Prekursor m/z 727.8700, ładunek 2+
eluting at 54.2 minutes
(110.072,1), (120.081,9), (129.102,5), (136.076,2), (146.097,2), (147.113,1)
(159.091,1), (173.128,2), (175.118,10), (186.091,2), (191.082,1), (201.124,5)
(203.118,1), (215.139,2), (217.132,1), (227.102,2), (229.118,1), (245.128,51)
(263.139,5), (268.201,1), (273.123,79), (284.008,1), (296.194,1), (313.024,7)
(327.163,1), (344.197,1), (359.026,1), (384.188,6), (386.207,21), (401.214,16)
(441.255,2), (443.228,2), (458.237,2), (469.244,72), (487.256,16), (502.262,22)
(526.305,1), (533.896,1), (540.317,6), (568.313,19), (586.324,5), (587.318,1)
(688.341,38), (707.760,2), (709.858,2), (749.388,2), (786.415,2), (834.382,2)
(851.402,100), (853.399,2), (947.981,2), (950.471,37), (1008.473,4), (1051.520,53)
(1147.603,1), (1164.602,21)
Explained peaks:
ion	m/z
immonium F	120.081
immonium Y	136.076
immonium W	159.091
int(TV-CO)	173.128
y1	175.118
int(TV)	201.124
int(LT)	215.139
int(PE)	227.102
a2	263.139
b2-H2O	273.123
y3-NH3	384.188
b3-H2O	386.207
y3	401.214
b4-H2O	487.256
y4	502.262
b5-H2O	586.324
y5	688.341
b6-H2O	749.388
y6-NH3	834.382
y6	851.402
y7	950.471
y8	1051.520
y9	1164.602
Candidates:
  [Acetyl]-TFLTVYWTPER, probability 99%
Modifications: acetylation on the N-terminus | Formula: C70H99N15O19 | Calculated mass: 1453.7242 Da | Precursor error: +0.9 ppm | Protein's organism: Homo sapiens | Residues whose order the peaks leave open: T1-F2, P9-E10

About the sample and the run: Origin (species): Homo sapiens. Peptides were generated by digestion with trypsin. Note that fragmentation was by HCD.